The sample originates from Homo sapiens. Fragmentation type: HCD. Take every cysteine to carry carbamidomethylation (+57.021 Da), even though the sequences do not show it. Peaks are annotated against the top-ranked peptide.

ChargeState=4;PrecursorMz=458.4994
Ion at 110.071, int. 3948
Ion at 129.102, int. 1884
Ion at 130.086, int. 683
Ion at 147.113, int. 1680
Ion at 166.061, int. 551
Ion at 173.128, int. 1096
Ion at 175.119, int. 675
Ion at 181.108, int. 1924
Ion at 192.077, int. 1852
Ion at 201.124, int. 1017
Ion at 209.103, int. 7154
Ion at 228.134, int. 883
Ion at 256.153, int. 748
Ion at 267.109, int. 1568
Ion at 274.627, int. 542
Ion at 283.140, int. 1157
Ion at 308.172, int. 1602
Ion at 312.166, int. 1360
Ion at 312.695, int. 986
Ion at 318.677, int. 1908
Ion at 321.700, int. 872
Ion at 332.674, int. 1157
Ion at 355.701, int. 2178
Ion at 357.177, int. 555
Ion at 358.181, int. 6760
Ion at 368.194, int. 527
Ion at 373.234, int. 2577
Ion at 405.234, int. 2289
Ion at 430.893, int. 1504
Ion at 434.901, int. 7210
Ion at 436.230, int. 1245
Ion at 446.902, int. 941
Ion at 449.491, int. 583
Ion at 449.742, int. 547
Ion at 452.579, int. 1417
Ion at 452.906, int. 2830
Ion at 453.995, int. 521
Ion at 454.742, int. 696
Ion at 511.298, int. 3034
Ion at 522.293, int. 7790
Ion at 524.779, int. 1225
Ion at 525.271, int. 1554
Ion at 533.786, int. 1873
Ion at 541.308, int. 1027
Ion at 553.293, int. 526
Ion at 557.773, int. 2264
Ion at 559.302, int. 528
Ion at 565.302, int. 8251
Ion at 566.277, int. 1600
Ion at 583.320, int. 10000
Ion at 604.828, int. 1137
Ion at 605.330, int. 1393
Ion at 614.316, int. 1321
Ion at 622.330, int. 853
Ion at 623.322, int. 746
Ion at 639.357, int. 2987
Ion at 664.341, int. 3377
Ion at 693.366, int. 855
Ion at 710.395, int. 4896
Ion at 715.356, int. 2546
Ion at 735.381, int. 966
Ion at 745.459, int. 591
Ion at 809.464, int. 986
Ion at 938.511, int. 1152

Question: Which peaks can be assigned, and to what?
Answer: immonium H at 110.071 | y1-18 at 129.102 | y1-17 at 130.086 | y1 at 147.113 | y4^2 at 256.153 | internal-AHV at 308.172 | y6^2 at 355.701 | internal-VQE at 357.177 | y7^2 at 405.234 | y11^3 at 434.901 | internal-AHVQ at 436.230 | parent-18^4 at 453.995 | y4 at 511.298 | y9-18^2 at 524.779 | y9-17^2 at 525.271 | y9^2 at 533.786 | y10^2 at 583.320 | y5-17 at 622.330 | y5 at 639.357 | y6-17 at 693.366 | y6 at 710.395 | y7 at 809.464 | y8 at 938.511

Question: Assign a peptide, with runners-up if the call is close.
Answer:
1. ESLKAHVQEVAQHNLK, 0.90

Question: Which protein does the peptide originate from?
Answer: Kinectin (KTN1, Q86UP2), residues 905 to 920.